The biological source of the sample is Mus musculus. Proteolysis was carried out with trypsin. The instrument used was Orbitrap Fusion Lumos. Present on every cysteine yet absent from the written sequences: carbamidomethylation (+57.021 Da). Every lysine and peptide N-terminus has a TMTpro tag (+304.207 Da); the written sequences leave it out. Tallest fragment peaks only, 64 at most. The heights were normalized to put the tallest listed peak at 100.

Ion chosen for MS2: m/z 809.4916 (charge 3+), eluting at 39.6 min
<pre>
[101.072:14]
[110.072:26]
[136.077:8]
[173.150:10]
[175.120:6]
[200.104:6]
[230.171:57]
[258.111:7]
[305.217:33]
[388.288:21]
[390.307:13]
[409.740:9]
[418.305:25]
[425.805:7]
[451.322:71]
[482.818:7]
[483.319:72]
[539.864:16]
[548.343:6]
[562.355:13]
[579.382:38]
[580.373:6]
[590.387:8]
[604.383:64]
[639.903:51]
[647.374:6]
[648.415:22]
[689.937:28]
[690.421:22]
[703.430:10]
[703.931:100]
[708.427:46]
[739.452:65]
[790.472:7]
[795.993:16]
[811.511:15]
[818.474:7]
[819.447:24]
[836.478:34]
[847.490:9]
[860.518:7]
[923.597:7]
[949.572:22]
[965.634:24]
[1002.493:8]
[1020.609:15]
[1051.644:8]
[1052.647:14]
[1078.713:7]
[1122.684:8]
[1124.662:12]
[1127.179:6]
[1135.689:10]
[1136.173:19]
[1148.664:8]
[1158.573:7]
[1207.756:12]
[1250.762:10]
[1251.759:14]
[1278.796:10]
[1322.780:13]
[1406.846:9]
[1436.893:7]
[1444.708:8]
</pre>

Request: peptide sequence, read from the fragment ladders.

The precursor m/z of 809.4916 at charge 3+ translates to a neutral mass of 2425.453 Da.

y ladder (C-terminus first), start = water + proton (19.018):
y1 451.322: +432.304 = K(+304.21)
y2 579.382: +128.060 = Q
y3 708.427: +129.045 = E
y4 836.478: +128.051 = Q
y5 949.572: +113.094 = L/I
y6 1020.609: +71.037 = A
y7 1148.664: +128.055 = Q
Last y ion to whole peptide (MH+): 1277.80 = residues not identified by this step

b ions read from the N-terminal end; the starting point is a proton (1.007):
b1 418.305: +417.298 = L/I with the terminal +304.21
b3 965.634: +547.329 = perhaps D + K(+304.21) (order unknown)
b4 1078.713: +113.079 = L/I
b5 1207.756: +129.043 = E
b6 1278.796: +71.040 = A
b7 1406.846: +128.050 = Q

Result: L[547.329 Da]LEAQALQEQK, incomplete where a mass is shown. L is written for L/I.

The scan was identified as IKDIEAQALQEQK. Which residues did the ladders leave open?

547.329: K[+304.2071]D, 547.329 by calculation
Calculated mass 2425.436 Da; observed 2425.453 Da.

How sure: secure
Peak labels: {"451.32": "y1", "579.38": "y2", "708.43": "y3", "836.48": "y4", "949.57": "y5", "1020.61": "y6", "1148.66": "y7", "418.31": "b1", "425.81": "b2(2+)", "965.63": "b3", "483.32": "b3(2+)", "1078.71": "b4", "539.86": "b4(2+)", "1207.76": "b5", "604.38": "b5(2+)", "1278.80": "b6", "639.90": "b6(2+)", "1406.85": "b7", "703.93": "b7(2+)", "739.45": "b8(2+)", "795.99": "b9(2+)", "562.36": "y2-NH3", "690.42": "y3-H2O", "818.47": "y4-H2O", "819.45": "y4-NH3", "409.74": "y4-H2O(2+)", "390.31": "a1", "200.10": "int. AQ", "258.11": "int. QE", "548.34": "int. KD", "101.07": "imm. Q", "305.22": "tag ion"}